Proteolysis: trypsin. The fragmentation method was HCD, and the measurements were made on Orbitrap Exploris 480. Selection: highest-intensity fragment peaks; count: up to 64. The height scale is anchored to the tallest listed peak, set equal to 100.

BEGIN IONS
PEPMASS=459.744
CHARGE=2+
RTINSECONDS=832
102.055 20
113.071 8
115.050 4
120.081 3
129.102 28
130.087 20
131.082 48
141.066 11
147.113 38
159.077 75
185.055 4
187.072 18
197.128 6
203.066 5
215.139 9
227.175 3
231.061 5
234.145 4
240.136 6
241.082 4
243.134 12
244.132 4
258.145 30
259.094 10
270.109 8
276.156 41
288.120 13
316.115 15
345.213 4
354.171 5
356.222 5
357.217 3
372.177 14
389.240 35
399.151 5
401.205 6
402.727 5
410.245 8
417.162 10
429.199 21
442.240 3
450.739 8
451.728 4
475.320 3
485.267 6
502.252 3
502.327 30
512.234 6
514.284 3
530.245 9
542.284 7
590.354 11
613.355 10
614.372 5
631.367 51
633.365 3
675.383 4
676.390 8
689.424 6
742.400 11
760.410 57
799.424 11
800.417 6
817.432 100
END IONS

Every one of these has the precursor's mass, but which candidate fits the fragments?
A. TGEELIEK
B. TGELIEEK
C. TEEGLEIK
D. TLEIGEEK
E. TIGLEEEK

(A)
b and y ions that find a matching peak: 11 for A, 9 for B, 6 for C, 5 for D and 5 for E.

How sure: 99%
Peak identities: immonium E = 102.055, y1-18 = 129.102, y1-17 = 130.087, a2 = 131.082, b2-18 = 141.066, y1 = 147.113, b2 = 159.077, internal-GE = 187.072, internal-EL-28 = 215.139, internal-LI = 227.175, internal-EE-18 = 241.082, internal-EL = 243.134, y2-18 = 258.145, internal-EE = 259.094, b3-18 = 270.109, y2 = 276.156, b3 = 288.120, internal-GEE = 316.115, internal-EEL = 372.177, y3 = 389.240, b4-18 = 399.151, b4 = 417.162, internal-GEEL = 429.199, p-18^2 = 450.739, a5 = 502.252, y4 = 502.327, b5-18 = 512.234, b5 = 530.245, y5-18 = 613.355, y5 = 631.367, y6-18 = 742.400, y6 = 760.410, y7-18 = 799.424, y7 = 817.432